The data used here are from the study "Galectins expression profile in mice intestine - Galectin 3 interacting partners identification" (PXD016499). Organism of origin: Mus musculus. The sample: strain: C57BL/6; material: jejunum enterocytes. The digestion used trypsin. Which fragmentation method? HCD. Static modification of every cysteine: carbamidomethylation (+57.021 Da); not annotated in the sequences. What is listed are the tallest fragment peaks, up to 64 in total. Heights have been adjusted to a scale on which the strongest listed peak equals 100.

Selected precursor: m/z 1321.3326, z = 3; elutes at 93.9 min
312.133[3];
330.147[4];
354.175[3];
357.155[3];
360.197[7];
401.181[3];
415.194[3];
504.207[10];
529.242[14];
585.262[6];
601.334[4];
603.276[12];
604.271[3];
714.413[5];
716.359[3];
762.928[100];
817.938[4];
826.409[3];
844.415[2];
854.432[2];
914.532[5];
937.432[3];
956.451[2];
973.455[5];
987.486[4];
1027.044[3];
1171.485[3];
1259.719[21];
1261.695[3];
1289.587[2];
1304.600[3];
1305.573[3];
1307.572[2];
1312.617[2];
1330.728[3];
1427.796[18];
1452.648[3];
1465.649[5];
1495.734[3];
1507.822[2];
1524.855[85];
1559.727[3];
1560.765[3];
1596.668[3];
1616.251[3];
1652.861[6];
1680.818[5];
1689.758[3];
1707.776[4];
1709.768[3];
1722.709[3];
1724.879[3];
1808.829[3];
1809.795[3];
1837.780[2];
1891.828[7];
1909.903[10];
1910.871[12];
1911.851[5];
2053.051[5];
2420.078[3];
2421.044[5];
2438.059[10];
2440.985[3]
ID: STWEVIQESEDFKQTTPMTAQPPAPTFSLLQIGQR, very likely, 90%
Modifications: none
Calculated monoisotopic mass: 3960.9568 Da
Mass error: +4.8 ppm
Share of listed intensity explained: 69%
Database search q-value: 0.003
Neutral mass: 3960.976 Da
Order taken from the database: S1-E4, S9-Q14, P17-Q21, P25-F27, S28-L30, Q31-I32, G33-R35
What each peak is: 330.147 = int TPM, 357.155 = b3-H2O, 360.197 = y3, 401.181 = int PMTA, 415.194 = int WEV, 504.207 = b4, 529.242 = int PMTAQ, 585.262 = b5-H2O, 601.334 = y5, 603.276 = b5, 716.359 = b6, 762.928 = y14 2+, 826.409 = b7-H2O, 844.415 = b7, 914.532 = y8, 973.455 = b8, 1027.044 = y19 2+, 1259.719 = y11, 1330.728 = y12, 1427.796 = y13, 1507.822 = y14-NH3, 1524.855 = y14, 1559.727 = b28-NH3 2+, 1616.251 = b29-NH3 2+, 1689.758 = b14-H2O, 1707.776 = b14, 1808.829 = b15, 2420.078 = b21-H2O